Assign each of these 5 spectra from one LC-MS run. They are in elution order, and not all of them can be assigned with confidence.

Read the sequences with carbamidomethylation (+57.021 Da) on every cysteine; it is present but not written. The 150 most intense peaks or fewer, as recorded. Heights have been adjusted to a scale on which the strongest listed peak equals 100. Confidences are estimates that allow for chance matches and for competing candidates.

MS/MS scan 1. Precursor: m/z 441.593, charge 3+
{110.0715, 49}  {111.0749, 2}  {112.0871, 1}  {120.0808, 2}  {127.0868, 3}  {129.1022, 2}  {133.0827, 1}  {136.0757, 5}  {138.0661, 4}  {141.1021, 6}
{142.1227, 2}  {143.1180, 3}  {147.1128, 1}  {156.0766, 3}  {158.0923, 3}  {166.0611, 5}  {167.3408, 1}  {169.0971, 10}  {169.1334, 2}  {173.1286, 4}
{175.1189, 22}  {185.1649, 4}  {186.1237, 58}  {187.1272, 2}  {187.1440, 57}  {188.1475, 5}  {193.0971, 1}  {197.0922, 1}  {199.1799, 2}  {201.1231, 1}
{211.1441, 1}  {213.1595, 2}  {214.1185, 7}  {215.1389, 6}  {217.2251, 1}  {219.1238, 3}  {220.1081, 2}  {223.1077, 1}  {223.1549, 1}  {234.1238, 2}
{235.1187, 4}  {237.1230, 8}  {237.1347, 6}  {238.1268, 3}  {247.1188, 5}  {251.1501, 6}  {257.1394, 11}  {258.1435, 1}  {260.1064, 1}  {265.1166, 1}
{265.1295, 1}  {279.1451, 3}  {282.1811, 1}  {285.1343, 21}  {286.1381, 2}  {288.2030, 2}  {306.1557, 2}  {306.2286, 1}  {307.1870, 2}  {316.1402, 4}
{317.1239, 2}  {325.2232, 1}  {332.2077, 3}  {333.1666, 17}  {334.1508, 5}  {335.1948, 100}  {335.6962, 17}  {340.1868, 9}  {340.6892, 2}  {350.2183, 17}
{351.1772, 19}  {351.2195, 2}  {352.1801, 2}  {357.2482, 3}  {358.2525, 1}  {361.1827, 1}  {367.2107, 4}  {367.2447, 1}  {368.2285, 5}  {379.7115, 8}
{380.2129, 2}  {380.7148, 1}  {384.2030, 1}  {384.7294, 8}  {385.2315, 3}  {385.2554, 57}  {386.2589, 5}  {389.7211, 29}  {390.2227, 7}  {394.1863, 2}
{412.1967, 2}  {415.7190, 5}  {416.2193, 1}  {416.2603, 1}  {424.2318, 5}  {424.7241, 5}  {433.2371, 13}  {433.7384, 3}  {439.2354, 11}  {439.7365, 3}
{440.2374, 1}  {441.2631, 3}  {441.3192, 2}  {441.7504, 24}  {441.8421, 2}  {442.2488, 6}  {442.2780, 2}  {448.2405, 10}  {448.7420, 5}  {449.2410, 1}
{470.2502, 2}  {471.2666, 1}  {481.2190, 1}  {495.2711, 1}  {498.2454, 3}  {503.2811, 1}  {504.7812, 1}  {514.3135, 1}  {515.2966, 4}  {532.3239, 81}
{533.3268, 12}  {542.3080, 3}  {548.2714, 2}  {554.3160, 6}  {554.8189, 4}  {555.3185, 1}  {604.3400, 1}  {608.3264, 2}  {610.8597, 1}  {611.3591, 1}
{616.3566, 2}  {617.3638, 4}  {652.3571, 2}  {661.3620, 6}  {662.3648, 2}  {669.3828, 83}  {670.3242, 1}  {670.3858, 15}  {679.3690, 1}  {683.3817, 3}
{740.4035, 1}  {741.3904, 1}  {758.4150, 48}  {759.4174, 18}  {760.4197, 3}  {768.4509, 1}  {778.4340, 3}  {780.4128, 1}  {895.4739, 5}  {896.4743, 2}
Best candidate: TIVIHPGSQTLR with an M+1 precursor
Conf.: 0.99
Alternatives: -
Protein's organism: Phaffia rhodozyma
Residues whose order the peaks leave open: S8-T10
Fragment assignments:
m/z 186.1237: y3-H2O 2+
m/z 187.1440: a2
m/z 110.0715: immonium H
m/z 758.4150: y7
m/z 175.1189: y1
m/z 759.4174: y7 isotope
m/z 350.2183: int. VIH
m/z 439.2354: y8-H2O 2+
m/z 448.2405: y8 2+
m/z 379.7115: y7 2+
m/z 215.1389: b2
m/z 554.3160: y10 2+
m/z 661.3620: y6
m/z 188.1475: a2 isotope
m/z 448.7420: y8 2+ isotope
m/z 895.4739: y8
m/z 554.8189: y10 2+ isotope
m/z 439.7365: y8-H2O 2+ isotope
m/z 760.4197: y7 2nd isotope
m/z 158.0923: y1-NH3
m/z 351.2195: int. VIH isotope
m/z 380.2129: y7 2+ isotope
m/z 896.4743: y8 isotope
m/z 662.3648: y6 isotope
m/z 288.2030: y2
m/z 111.0749: immonium H isotope
m/z 504.7812: y9 2+
m/z 555.3185: y10 2+ 2nd isotope
m/z 741.3904: y7-NH3
m/z 604.3400: y5
m/z 610.8597: y11 2+
m/z 112.0871: immonium R-NH3
m/z 740.4035: y7-H2O
m/z 449.2410: y8 2+ 2nd isotope
m/z 611.3591: y11 2+ isotope
m/z 440.2374: y8-H2O 2+ 2nd isotope
m/z 380.7148: y7 2+ 2nd isotope

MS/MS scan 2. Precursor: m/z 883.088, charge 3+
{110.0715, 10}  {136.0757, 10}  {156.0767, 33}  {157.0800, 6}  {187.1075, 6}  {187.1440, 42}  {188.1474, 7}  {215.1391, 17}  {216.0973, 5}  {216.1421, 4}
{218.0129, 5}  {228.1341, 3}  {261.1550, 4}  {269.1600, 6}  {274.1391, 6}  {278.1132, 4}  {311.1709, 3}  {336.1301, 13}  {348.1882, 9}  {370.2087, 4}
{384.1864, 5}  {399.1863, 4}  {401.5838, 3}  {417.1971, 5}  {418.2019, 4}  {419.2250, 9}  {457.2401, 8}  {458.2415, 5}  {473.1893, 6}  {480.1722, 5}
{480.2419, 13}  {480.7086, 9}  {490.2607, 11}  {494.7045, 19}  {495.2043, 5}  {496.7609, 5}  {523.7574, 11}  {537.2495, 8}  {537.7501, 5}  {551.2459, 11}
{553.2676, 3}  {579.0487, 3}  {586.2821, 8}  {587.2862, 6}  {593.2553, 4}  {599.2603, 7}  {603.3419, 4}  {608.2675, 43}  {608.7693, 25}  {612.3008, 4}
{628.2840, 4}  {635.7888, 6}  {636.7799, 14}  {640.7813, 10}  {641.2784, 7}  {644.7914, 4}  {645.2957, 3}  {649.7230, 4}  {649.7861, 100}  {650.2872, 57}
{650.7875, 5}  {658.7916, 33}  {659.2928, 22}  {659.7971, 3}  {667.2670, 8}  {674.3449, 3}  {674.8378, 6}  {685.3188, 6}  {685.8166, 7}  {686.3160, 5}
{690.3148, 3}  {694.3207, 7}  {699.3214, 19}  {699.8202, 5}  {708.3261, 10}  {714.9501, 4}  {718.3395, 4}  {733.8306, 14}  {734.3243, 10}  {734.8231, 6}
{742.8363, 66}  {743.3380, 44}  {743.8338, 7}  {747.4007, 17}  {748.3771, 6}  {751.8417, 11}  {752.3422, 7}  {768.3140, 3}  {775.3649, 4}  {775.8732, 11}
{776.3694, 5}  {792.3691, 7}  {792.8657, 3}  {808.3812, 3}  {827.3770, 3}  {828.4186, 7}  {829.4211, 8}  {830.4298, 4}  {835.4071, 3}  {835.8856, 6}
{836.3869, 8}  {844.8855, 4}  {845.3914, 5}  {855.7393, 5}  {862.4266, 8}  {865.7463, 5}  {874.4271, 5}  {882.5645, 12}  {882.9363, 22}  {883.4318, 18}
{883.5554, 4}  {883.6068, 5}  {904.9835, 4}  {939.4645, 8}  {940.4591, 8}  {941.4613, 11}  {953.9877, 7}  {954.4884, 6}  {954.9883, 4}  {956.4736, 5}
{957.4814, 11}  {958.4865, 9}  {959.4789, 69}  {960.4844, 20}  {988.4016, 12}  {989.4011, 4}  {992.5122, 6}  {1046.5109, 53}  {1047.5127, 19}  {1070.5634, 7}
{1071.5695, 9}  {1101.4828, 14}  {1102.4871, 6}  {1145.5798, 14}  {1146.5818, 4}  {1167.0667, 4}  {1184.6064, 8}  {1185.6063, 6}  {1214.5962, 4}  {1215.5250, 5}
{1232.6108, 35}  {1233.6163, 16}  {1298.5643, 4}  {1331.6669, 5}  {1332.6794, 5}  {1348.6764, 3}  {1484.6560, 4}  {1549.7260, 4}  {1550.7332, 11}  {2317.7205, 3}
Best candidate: TN(-nh3)HHGHTGYINTVSVSPDGSLAASGGK
Conf.: 0.70
Alternatives: -
Fragment assignments:
m/z 649.7861: b12-H2O 2+
m/z 959.4789: y11
m/z 742.8363: b14-H2O 2+
m/z 650.2872: b12-H2O 2+ isotope
m/z 1046.5109: y12
m/z 743.3380: b14-H2O 2+ isotope
m/z 608.2675: b11 2+
m/z 1232.6108: y14
m/z 658.7916: b12 2+
m/z 608.7693: b11 2+ isotope
m/z 659.2928: b12 2+ isotope
m/z 960.4844: y11 isotope
m/z 699.3214: b13-H2O 2+
m/z 1047.5127: y12 isotope
m/z 494.7045: b9 2+
m/z 747.4007: y9
m/z 1233.6163: y14 isotope
m/z 1101.4828: b10
m/z 1145.5798: y13
m/z 480.2419: y11 2+
m/z 336.1301: b3
m/z 988.4016: b9
m/z 751.8417: b14 2+
m/z 551.2459: b10 2+
m/z 490.2607: y6
m/z 523.7574: y12 2+
m/z 941.4613: y11-H2O
m/z 136.0757: immonium Y
m/z 708.3261: b13 2+
m/z 110.0715: immonium H
m/z 419.2250: y5
m/z 348.1882: y4
m/z 862.4266: y10
m/z 667.2670: b6
m/z 836.3869: b16-H2O 2+ isotope
m/z 599.2603: b11-H2O 2+
m/z 752.3422: b14 2+ isotope
m/z 792.3691: b15-H2O 2+
m/z 743.8338: b14-H2O 2+ 2nd isotope
m/z 187.1075: y2-NH3
m/z 473.1893: b4
m/z 835.8856: b16-H2O 2+
m/z 274.1391: int. SVS
m/z 1102.4871: b10 isotope
m/z 1215.5250: b11
m/z 495.2043: b9 2+ isotope
m/z 699.8202: b13-H2O 2+ isotope
m/z 845.3914: y10-NH3
m/z 650.7875: b12-H2O 2+ 2nd isotope
m/z 216.0973: int. NT
m/z 261.1550: y3
m/z 603.3419: y7
m/z 1214.5962: y14-H2O
m/z 1146.5818: y13 isotope
m/z 1298.5643: b12-H2O
m/z 989.4011: b9 isotope
m/z 1484.6560: b14-H2O
m/z 844.8855: b16 2+
m/z 399.1863: int. VSPD
m/z 792.8657: b15-H2O 2+ isotope
m/z 659.7971: b12 2+ 2nd isotope
m/z 228.1341: int. IN
m/z 768.3140: b7

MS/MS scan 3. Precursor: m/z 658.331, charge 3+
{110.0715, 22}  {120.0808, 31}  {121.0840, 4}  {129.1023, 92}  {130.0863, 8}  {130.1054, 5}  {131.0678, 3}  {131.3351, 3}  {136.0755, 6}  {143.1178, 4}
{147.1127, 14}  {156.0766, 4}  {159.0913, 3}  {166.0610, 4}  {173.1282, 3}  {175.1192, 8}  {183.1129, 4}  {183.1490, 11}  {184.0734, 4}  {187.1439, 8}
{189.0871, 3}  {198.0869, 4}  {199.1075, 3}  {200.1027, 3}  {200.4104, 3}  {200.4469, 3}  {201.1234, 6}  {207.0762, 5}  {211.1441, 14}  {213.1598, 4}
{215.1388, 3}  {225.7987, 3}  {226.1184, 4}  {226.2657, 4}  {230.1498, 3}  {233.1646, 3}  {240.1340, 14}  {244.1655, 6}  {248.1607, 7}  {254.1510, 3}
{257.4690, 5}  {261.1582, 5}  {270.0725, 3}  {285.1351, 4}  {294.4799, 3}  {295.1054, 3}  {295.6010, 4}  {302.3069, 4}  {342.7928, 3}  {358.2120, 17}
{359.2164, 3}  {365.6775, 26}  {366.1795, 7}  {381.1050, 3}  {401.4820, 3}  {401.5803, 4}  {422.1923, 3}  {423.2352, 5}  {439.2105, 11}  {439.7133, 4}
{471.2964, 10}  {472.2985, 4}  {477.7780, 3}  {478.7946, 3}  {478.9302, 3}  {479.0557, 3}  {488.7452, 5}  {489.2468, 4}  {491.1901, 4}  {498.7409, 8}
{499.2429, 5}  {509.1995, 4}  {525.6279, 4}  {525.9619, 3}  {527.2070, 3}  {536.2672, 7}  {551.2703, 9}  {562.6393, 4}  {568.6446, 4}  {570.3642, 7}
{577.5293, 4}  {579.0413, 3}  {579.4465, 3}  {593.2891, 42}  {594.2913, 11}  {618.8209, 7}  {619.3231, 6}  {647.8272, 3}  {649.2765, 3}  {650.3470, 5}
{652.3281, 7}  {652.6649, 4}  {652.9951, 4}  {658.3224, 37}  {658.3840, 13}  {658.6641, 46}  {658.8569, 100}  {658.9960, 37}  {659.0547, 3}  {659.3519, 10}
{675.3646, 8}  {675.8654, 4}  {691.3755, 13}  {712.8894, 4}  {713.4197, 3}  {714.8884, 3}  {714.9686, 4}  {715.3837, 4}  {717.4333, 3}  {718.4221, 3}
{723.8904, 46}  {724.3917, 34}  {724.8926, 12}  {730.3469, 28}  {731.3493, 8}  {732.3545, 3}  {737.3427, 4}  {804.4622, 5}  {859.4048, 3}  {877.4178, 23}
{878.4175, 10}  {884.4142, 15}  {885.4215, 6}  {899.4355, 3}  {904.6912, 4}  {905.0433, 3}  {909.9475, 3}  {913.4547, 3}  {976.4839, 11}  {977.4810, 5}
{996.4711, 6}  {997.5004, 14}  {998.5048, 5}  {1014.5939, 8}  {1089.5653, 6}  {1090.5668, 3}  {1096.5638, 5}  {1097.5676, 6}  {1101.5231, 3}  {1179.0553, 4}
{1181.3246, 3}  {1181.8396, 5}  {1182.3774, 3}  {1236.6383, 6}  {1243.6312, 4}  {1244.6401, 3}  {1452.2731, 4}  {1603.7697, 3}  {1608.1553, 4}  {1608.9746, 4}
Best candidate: N(-nh3)GDEKPLFLVFHGGSGSTK
Conf.: 0.70
Alternatives: -
Fragment assignments:
m/z 129.1023: y1-H2O
m/z 723.8904: y14 2+
m/z 593.2891: y7
m/z 724.3917: y14 2+ isotope
m/z 120.0808: immonium F
m/z 730.3469: y8
m/z 365.6775: y8 2+
m/z 877.4178: y9
m/z 110.0715: immonium H
m/z 358.2120: int. PLF
m/z 884.4142: b8
m/z 147.1127: y1
m/z 997.5004: b9
m/z 211.1441: int. PL
m/z 724.8926: y14 2+ 2nd isotope
m/z 976.4839: y10
m/z 594.2913: y7 isotope
m/z 183.1490: int. PL-CO
m/z 439.2105: y9 2+
m/z 471.2964: int. PLFL
m/z 878.4175: y9 isotope
m/z 675.3646: y13 2+
m/z 130.0863: y1-NH3
m/z 731.3493: y8 isotope
m/z 366.1795: y8 2+ isotope
m/z 652.3281: parent-H2O 3+
m/z 570.3642: int. PLFLV
m/z 618.8209: y12 2+
m/z 536.2672: y6
m/z 248.1607: y2
m/z 619.3231: y12 2+ isotope
m/z 1097.5676: b10 isotope
m/z 885.4215: b8 isotope
m/z 1089.5653: y11
m/z 1236.6383: y12
m/z 977.4810: y10 isotope
m/z 261.1582: int. LF
m/z 130.1054: y1-H2O isotope
m/z 1096.5638: b10
m/z 998.5048: b9 isotope
m/z 488.7452: y10 2+
m/z 439.7133: y9 2+ isotope
m/z 213.1598: int. LV
m/z 509.1995: b5-H2O
m/z 652.6649: parent-H2O 3+ isotope
m/z 472.2985: int. PLFL isotope
m/z 489.2468: y10 2+ isotope
m/z 715.3837: y14-NH3 2+
m/z 1243.6312: b11
m/z 675.8654: y13 2+ isotope
m/z 121.0840: immonium F isotope
m/z 285.1351: int. FH
m/z 568.6446: y16 3+
m/z 652.9951: parent-H2O 3+ 2nd isotope
m/z 737.3427: b7
m/z 714.8884: y14-H2O 2+
m/z 1244.6401: b11 isotope
m/z 717.4333: int. PLFLVF
m/z 381.1050: b4-H2O
m/z 359.2164: int. PLF isotope
m/z 859.4048: y9-H2O
m/z 1090.5668: y11 isotope
m/z 230.1498: y2-H2O
m/z 233.1646: int. LF-CO
m/z 270.0725: b3
m/z 189.0871: int. ST
m/z 732.3545: y8 2nd isotope
m/z 527.2070: b5

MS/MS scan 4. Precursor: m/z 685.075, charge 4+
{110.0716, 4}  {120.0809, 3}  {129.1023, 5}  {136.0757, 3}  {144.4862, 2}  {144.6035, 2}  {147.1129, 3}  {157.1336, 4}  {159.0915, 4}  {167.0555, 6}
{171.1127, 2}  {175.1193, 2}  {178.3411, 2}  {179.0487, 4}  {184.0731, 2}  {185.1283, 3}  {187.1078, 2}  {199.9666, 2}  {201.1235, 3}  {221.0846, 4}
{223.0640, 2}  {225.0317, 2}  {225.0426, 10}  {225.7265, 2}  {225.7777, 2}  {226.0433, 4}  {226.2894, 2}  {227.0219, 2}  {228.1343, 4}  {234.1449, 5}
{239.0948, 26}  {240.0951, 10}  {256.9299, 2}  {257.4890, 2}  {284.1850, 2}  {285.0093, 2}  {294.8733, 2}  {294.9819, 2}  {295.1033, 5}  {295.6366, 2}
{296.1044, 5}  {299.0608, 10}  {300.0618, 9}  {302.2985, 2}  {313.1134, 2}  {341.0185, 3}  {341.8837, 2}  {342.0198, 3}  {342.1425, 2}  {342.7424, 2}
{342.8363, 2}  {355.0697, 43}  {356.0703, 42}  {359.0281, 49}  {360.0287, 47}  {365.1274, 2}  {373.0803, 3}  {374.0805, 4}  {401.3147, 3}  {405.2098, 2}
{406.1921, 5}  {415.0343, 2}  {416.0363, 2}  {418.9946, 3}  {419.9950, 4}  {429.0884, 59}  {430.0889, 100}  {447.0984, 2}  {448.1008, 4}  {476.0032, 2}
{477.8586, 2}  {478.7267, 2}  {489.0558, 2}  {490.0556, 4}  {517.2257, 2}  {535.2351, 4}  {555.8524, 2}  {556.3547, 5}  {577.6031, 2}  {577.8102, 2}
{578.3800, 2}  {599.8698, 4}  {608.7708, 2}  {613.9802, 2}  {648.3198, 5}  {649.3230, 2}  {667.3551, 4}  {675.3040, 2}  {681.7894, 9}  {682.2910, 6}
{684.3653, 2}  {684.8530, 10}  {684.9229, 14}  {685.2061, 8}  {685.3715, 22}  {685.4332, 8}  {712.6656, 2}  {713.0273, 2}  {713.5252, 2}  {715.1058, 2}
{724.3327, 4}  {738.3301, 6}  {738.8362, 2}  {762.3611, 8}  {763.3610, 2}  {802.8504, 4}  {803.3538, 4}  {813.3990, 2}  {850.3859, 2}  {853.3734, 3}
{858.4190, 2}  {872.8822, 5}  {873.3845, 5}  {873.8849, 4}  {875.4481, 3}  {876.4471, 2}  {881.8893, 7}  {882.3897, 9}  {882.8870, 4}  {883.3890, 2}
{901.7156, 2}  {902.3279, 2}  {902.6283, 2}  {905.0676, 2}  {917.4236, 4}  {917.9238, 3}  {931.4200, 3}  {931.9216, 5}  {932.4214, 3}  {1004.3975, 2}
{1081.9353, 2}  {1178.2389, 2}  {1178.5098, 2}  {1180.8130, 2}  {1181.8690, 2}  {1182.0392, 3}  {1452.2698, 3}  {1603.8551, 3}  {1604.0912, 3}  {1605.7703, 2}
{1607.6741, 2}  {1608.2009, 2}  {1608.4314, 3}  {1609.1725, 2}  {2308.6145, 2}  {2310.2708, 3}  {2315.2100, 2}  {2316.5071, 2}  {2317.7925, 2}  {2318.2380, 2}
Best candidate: TREGNDLYHEM(ox)IETGVINLEGDSK with an M+1 precursor
Conf.: 0.90
Alternatives: -
Protein's organism: Phaffia rhodozyma
Residues whose order the peaks leave open: T1-M11, G21-D22
Fragment assignments:
m/z 882.3897: b15 2+ isotope
m/z 681.7894: b11 2+
m/z 762.3611: y7
m/z 881.8893: b15 2+
m/z 682.2910: b11 2+ isotope
m/z 738.3301: b12 2+
m/z 648.3198: y6
m/z 234.1449: y2
m/z 129.1023: y1-H2O
m/z 931.9216: b16 2+ isotope
m/z 872.8822: b15-H2O 2+
m/z 406.1921: y4
m/z 873.3845: b15-H2O 2+ isotope
m/z 535.2351: y5
m/z 802.8504: b13 2+
m/z 110.0716: immonium H
m/z 803.3538: b13 2+ isotope
m/z 873.8849: b15-H2O 2+ 2nd isotope
m/z 882.8870: b15 2+ 2nd isotope
m/z 147.1129: y1
m/z 875.4481: y8
m/z 932.4214: b16 2+ 2nd isotope
m/z 136.0757: immonium Y
m/z 931.4200: b16 2+
m/z 853.3734: b14 2+
m/z 876.4471: y8 isotope
m/z 883.3890: b15 2+ 3rd isotope
m/z 649.3230: y6 isotope
m/z 738.8362: b12 2+ isotope
m/z 517.2257: y5-H2O
m/z 858.4190: y8-NH3
m/z 763.3610: y7 isotope

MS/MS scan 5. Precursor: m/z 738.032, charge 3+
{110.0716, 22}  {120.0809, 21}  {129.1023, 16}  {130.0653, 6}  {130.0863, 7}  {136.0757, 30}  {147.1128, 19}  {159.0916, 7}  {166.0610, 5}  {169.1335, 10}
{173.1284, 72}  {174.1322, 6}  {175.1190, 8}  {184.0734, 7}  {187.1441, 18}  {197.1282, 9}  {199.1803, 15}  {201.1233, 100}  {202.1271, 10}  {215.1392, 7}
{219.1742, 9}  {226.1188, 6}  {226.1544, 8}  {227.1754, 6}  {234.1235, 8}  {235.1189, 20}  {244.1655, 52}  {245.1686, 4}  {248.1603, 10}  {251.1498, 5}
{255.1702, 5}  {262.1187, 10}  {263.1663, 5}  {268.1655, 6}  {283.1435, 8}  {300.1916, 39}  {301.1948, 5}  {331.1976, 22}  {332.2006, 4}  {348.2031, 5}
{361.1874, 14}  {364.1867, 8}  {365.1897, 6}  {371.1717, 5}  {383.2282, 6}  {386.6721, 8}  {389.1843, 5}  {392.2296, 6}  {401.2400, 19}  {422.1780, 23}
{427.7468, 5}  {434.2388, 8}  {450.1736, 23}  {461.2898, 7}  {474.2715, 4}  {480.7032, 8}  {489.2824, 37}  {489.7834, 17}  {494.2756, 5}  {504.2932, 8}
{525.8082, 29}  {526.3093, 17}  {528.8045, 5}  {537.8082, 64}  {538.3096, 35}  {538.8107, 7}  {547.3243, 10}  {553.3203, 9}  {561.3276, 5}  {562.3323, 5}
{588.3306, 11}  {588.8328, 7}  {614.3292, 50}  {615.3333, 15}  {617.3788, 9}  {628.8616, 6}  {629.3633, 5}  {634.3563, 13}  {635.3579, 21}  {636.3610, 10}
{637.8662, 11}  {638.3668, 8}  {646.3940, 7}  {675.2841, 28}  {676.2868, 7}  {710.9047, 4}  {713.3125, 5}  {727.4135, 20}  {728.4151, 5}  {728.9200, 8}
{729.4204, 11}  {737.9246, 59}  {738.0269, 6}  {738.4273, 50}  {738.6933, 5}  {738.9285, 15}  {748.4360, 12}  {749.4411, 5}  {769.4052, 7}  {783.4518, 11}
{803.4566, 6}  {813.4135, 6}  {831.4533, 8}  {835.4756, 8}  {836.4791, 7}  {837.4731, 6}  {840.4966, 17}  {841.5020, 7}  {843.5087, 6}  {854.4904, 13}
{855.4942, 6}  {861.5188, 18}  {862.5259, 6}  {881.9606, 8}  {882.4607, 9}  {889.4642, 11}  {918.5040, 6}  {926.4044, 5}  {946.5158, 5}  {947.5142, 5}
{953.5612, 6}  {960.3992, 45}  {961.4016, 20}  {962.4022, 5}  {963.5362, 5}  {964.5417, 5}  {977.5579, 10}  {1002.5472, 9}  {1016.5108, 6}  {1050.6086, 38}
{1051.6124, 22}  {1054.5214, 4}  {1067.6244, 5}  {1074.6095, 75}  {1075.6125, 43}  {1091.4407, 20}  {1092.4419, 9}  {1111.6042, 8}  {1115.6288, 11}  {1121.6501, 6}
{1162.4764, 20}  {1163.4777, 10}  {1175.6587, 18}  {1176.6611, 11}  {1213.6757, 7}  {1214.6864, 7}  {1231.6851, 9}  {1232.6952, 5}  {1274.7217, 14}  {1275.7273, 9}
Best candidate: AN(-nh3)SGHPGAPMGMAPVAHVLWTK
Conf.: 0.70
Alternatives: -
Fragment assignments:
m/z 960.3992: b11
m/z 1050.6086: y9
m/z 525.8082: y9 2+
m/z 675.2841: b8
m/z 422.1780: a5
m/z 450.1736: b5
m/z 110.0716: immonium H
m/z 1051.6124: y9 isotope
m/z 1162.4764: b13
m/z 961.4016: b11 isotope
m/z 1091.4407: b12
m/z 147.1128: y1
m/z 526.3093: y9 2+ isotope
m/z 129.1023: y1-H2O
m/z 854.4904: y7
m/z 783.4518: y6
m/z 248.1603: y2
m/z 547.3243: y4
m/z 1163.4777: b13 isotope
m/z 1092.4419: b12 isotope
m/z 882.4607: y17 2+ isotope
m/z 617.3788: int. PVAHVL
m/z 480.7032: b11 2+
m/z 881.9606: y17 2+
m/z 434.2388: y3
m/z 386.6721: b9 2+
m/z 504.2932: int. PVAHV
m/z 130.0863: y1-NH3
m/z 646.3940: y5
m/z 676.2868: b8 isotope
m/z 159.0916: immonium W
m/z 769.4052: y14 2+
m/z 738.0269: parent 3+
m/z 1121.6501: y10
m/z 383.2282: y6-H2O 2+
m/z 855.4942: y7 isotope
m/z 392.2296: y6 2+
m/z 268.1655: int. APV
m/z 953.5612: y8
m/z 226.1188: int. PGA
m/z 561.3276: y10 2+
m/z 962.4022: b11 2nd isotope
m/z 427.7468: y7 2+

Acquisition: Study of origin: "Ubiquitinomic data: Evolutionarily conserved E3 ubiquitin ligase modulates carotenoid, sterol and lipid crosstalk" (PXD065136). Sample source (organism): Phaffia rhodozyma. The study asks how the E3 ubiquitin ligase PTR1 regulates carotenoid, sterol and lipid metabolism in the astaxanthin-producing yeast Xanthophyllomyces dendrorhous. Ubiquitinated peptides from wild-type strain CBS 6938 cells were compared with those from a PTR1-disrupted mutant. Sample details: strain: CBS 6938; genotype: wild type; material: cells; time: 12 h culture; extract: K-ε-GG ubiquitin remnant peptide enrichment. Digestion of the proteins employed trypsin. The instrument was Q Exactive HF-X, and the fragmentation method was HCD.